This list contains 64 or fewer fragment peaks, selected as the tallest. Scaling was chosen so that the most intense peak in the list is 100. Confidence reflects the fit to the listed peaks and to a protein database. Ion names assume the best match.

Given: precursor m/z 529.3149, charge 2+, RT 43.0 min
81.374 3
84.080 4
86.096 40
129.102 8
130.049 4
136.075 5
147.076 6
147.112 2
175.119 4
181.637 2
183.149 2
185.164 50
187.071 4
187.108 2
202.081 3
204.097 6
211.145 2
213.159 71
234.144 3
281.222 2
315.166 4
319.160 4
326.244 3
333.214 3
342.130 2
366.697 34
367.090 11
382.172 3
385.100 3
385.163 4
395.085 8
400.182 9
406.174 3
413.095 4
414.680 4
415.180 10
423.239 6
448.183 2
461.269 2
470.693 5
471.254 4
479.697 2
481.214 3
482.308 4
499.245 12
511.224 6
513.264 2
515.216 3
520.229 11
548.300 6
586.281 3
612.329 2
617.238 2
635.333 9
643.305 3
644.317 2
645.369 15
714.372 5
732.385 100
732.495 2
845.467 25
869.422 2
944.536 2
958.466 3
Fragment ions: 147.11 y1; 234.14 y2; 333.21 y3; 461.27 y4; 548.30 y5; 635.33 y6; 732.39 y7; 366.70 y7²⁺; 845.47 y8; 423.24 y8²⁺; 944.54 y9; 213.16 b2; 326.24 b3; 129.10 y1-H2O; 714.37 y7-H2O; 185.16 a2; 183.15 internal-IP-CO; 187.11 internal-VS; 211.15 internal-IP; 315.17 internal-SQV; 400.18 internal-PSSQ; 499.25 internal-PSSQV; 586.28 internal-PSSQVS; 84.08 imm(K-NH3); 86.10 imm(L/I)
Call: IVIPSSQVSK, high, 99%
Mods: none
Formula: C47H84N12O15
Error: -2.5 ppm
Share of listed intensity explained: 71%
Bond coverage: 9 of 9
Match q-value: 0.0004
Neutral mass: 1056.615 Da
Residues the ladder does not order: none

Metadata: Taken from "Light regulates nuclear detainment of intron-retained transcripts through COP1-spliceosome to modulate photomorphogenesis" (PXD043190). The sample under study is from Arabidopsis thaliana. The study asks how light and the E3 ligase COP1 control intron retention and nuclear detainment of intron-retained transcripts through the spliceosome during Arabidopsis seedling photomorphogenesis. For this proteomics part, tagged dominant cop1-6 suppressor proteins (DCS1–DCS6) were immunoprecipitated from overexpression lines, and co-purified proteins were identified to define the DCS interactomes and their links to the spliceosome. Protease: trypsin. Spectra were recorded on Orbitrap Fusion using HCD fragmentation.